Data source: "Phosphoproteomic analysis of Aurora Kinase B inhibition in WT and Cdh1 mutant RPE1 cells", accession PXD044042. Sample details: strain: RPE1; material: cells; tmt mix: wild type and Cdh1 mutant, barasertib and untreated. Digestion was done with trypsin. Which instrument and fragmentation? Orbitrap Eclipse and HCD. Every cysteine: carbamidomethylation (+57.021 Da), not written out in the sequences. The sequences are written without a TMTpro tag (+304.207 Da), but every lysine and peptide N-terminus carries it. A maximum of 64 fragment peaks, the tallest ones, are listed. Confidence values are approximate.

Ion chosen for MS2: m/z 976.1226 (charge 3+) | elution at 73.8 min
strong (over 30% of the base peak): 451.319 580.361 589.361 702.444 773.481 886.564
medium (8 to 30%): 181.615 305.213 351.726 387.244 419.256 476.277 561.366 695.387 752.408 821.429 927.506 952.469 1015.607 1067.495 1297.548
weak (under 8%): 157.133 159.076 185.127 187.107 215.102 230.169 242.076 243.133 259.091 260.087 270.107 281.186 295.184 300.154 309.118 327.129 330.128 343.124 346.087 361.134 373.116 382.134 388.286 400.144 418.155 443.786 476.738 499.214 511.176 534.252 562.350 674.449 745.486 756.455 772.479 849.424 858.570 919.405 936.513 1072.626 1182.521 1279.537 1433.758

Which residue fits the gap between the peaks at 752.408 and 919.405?
It works out to 166.997, which fits serine (S) with phosphorylation (residue mass 166.998).

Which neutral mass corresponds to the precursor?
2925.346 Da [(m/z − 1.00728) × 3].

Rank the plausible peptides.
NGILAIEGTGSDVDDDMS[+79.9663]GDEK
Estimated probability: 99%

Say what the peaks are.
b5	773.481
b3	589.361
b4	702.444
y1	451.319
b6	886.564
y2	580.361
b2	476.277
a3	561.366
b7	1015.607
y6-H3PO4	952.469
y5-H3PO4	821.429
y9-H3PO4	1297.548
y4	752.408
b1	419.256
intact tag	305.213
y3	695.387
y7-H3PO4	1067.495
internal-GSD-H2O	242.076
y8-H3PO4	1182.521
y2-H2O	562.350
b8	1072.626
internal-TGSD	361.134
internal-IE	243.133
internal-DV-CO	187.107
b5-NH3	756.455
a5	745.486
a4	674.449
internal-GT	159.076
internal-DDD	346.087
y6-H3PO4(2+)	476.738
internal-DVD	330.128
internal-LA	185.127
a6	858.570
y7-H3PO4(2+)	534.252
internal-GSD	260.087
internal-LA-CO	157.133
y5	919.405
internal-DV	215.102
internal-IEG	300.154

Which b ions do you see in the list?
b1, b2, b3, b4, b5, b6, b7 and b8.

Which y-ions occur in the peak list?
y1, y2, y3, y4 and y5.

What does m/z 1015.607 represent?
The signal at m/z 1015.607 is annotated b7: the first 7 residues (NGILAIE), charge 1+.

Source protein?
Ubiquitin carboxyl-terminal hydrolase 9X (USP9X, Q93008), residues 1583 to 1604.